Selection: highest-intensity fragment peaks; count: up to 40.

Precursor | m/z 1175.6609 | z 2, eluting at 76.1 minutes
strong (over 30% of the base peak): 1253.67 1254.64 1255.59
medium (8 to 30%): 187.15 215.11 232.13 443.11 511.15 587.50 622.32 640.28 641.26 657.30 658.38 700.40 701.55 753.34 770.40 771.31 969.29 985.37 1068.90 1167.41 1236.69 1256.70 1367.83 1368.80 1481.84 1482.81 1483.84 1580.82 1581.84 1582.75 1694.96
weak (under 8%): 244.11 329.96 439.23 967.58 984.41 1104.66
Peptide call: TILSNQIVDIPQNVDINLKGR (confidence 0.90)
Elemental formula: C102H176N30O33
Monoisotopic mass: 2349.3016 Da
Matched intensity: 38%
Bonds covered: 9 of 20
Precursor neutral mass: 2349.307 Da
Stretches of unproven order: T1-I2, L3-Q6, P11-D15, N17-K19, G20-R21
Fragment ions:
mz,ion
187.15,a2
215.11,b2
232.13,y2
511.15,b5-H2O
587.50,y5
640.28,b6-NH3
657.30,b6
700.40,y6
753.34,b7-NH3
770.40,b7
967.58,b9-NH3
984.41,b9
1068.90,y19^2
1167.41,precursor-NH3^2
1236.69,y11-NH3
1253.67,y11
1481.84,y13
1580.82,y14

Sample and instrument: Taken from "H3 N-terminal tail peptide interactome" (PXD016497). The material is from Xenopus laevis. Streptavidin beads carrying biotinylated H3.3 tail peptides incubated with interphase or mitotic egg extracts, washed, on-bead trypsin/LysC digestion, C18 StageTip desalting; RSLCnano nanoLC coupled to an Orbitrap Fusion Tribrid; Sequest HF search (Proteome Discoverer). Conditions of this sample: material: egg extract; extract: biotinylated H3.3 N-terminal tail peptide pull-down, streptavidin beads. Digest: trypsin. Fragmentation | HCD. Fragment masses are of low resolution, good to about 0.5 m/z.